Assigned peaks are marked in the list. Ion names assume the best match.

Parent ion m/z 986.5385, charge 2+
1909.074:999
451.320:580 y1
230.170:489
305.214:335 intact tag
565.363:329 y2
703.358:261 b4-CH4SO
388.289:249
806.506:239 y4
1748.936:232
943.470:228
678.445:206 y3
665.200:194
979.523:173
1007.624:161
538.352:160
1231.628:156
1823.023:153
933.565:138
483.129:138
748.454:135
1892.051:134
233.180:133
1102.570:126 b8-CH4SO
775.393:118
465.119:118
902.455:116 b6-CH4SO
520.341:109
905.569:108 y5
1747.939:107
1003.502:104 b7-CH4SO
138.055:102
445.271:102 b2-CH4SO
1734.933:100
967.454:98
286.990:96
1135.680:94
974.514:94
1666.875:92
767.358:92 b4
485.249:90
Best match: (tmtpro)-GM(ox)EEAQTVQLNK(tmtpro) [0.99]
Formula: C71[13C]14H144N18[15N]4O28S | Theoretical neutral mass: 1971.0592 Da | Protein match: Vacuolar protein sorting-associated protein 37B (Vps37b, Q8R0J7) | Location: 34-45 | Protein's organism: Mus musculus | Measured neutral mass: 1971.062 Da | Residues the ladder does not order: G1-E4, A5-T7

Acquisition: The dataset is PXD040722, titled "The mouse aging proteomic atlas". The biological material was derived from Mus musculus. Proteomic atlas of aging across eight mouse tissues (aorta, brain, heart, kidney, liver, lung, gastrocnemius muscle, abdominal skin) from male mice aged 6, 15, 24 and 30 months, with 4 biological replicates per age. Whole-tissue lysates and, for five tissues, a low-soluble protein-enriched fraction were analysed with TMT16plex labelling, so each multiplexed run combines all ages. Conditions of this sample: strain: C57BL/6J; genotype: wild type; mixed in run: ages 6, 15, 24 and 30 months. Peptides were generated by digestion with trypsin. For these measurements the instrument was Orbitrap Fusion Lumos.